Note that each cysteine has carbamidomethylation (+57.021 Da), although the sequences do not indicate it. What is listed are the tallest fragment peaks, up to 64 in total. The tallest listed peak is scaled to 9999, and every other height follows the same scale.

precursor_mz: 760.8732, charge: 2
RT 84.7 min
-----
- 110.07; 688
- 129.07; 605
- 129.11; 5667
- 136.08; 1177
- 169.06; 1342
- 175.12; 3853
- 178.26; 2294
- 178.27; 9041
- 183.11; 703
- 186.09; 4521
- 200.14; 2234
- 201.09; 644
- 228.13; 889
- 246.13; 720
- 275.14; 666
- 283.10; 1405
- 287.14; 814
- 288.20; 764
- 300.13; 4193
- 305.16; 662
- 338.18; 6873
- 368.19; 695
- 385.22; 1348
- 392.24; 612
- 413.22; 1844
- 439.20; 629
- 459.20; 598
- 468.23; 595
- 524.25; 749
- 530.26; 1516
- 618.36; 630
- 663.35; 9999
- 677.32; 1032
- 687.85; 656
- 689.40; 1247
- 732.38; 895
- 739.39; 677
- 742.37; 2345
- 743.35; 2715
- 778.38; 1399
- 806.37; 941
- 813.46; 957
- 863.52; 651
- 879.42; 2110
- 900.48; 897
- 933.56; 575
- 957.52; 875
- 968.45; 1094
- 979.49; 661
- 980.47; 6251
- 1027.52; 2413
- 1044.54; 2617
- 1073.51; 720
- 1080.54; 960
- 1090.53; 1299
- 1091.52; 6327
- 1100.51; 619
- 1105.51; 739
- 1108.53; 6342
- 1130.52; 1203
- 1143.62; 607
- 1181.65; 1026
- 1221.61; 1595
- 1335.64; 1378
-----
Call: GQNIQTTDPIDYR (0.99)
PTMs: none; Formula: C64H101N19O24; Theoretical neutral mass: 1519.7267 Da; Error: +3.4 ppm; Intensity explained: 48%; Cleavages seen: 9 of 12; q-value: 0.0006; Taxon: Rhizobium etli; Neutral mass: 1519.732 Da
Peak annotations:
- imm(Y), 136.08
- b2-NH3+, 169.06
- y1+, 175.12
- b2+, 186.09
- internal NI-CO, 200.14
- internal NI, 228.13
- b3-NH3+, 283.10
- b3+, 300.13
- y2+, 338.18
- a4+, 385.22
- b4+, 413.22
- b5-NH3+, 524.25
- y5+, 663.35
- y6+, 778.38
- y7+, 879.42
- y8+, 980.47
- y9-H2O+, 1090.53
- y9+, 1108.53
- y10+, 1221.61

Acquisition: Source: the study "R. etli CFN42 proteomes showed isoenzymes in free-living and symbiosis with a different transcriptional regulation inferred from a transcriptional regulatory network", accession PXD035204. The sample originates from Rhizobium etli CFN 42. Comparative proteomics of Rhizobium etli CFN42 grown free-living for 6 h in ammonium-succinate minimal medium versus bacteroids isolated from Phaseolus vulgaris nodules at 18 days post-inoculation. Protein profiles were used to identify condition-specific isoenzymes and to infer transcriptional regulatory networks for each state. Sample details: strain: CFN42; material: free-living cells; setting: free-living culture; time: 6 h growth; medium: minimal medium with ammonium chloride and succinate. Proteins were digested with trypsin. Measured on LTQ (HCD).